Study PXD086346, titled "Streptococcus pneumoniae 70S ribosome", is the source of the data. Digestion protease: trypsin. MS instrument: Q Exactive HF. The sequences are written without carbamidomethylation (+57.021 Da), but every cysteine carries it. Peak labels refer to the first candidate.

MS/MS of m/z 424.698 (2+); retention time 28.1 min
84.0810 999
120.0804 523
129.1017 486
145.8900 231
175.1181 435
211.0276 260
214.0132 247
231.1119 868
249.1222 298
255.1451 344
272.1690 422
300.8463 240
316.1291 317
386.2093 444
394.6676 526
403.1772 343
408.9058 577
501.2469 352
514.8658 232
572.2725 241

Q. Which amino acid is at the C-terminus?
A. That is arginine (R).

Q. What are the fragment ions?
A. immonium F = 120.0804; y1 = 175.1181; a2 = 249.1222; y2-NH3 = 255.1451; y2 = 272.1690; y3 = 386.2093; y4 = 501.2469; y5 = 572.2725

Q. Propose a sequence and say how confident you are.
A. EFADNPR
Confidence: 0.99